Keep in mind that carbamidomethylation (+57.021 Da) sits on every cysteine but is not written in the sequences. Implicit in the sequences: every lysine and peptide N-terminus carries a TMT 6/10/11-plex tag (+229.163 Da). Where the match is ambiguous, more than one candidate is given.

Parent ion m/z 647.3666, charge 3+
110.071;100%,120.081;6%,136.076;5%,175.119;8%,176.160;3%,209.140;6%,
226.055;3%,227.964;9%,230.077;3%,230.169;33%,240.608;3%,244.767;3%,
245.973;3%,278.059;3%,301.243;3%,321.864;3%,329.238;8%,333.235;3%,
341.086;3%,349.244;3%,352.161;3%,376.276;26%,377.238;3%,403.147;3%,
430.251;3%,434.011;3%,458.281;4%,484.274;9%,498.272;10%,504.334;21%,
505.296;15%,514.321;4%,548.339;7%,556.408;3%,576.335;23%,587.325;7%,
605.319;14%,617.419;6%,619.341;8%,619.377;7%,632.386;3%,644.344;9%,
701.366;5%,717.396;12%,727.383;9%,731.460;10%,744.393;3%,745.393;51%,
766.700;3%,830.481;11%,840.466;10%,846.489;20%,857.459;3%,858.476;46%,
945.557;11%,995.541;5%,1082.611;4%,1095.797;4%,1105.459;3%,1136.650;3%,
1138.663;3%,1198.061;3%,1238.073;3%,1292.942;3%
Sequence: VEEGTLHVDNIQK - confident, 99%
Mass error: -0.0 ppm | Neutral mass: 1939.078 Da | Residues whose order the peaks leave open: none
Peak identities: 376.276 y1, 504.334 y2, 617.419 y3, 731.460 y4, 846.489 y5, 945.557 y6, 1082.611 y7, 329.238 b1, 458.281 b2, 587.325 b3, 644.344 b4, 745.393 b5, 858.476 b6, 995.541 b7, 498.272 b7^2+, 605.319 b9^2+, 727.383 b5-H2O, 840.466 b6-H2O, 301.243 a1, 717.396 a5, 830.481 a6, 230.077 int. DN, 352.161 int. HVD, 110.071 immonium H, 230.169 whole tag

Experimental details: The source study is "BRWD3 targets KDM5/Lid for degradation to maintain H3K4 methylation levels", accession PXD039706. This one is from Drosophila melanogaster. Sample details: material: embryos; time: 18-24 h after egg laying; extract: anti-HA immunoprecipitation; mixed conditions: BRWD3-HA IP and Oregon-R control IP, 3 replicates each. Proteins were digested with trypsin. Mass spectrometer Orbitrap Fusion, fragmentation HCD.